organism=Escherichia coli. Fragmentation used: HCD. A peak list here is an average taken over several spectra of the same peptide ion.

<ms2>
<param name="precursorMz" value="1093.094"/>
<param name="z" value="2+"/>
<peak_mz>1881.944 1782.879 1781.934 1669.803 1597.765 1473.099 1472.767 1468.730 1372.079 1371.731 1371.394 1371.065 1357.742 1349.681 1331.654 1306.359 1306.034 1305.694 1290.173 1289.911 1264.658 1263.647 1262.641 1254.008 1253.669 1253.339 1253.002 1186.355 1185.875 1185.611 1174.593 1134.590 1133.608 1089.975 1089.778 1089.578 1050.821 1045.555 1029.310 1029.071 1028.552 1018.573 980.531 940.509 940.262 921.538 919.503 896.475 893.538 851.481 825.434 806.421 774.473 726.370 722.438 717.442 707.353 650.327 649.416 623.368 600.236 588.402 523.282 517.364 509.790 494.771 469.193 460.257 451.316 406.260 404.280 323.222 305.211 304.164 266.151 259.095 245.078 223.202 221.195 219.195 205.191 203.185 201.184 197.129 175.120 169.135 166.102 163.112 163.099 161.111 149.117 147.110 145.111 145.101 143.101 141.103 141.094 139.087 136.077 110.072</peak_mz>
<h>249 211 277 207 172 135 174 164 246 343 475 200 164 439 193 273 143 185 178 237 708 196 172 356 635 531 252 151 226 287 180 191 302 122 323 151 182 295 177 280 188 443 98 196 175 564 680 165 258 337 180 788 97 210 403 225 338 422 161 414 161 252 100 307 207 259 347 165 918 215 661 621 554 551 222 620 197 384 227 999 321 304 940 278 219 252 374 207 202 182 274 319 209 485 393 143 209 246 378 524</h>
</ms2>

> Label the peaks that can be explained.
175.120 → y1
304.164 → y2
305.211 → cleaved tag
404.280 → b1
517.364 → b2
588.402 → b3
717.442 → b4
726.370 → y13-17^2
774.473 → b5
893.538 → a6
921.538 → b6
1018.573 → b7
1264.658 → y11
1357.742 → b10
1468.730 → y13
1597.765 → y14
1781.934 → y16

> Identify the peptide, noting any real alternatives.
* (+304.21)-VLAEGFPPLENPVVDER [0.99]

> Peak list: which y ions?
y1, y2, y11, y13, y14 and y16.

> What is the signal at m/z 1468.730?
Identity of m/z 1468.730: y13 - the last 13 residues (GFPPLENPVVDER), charge 1+.

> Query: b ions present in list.
b1, b2, b3, b4, b5, b6, b7 and b10.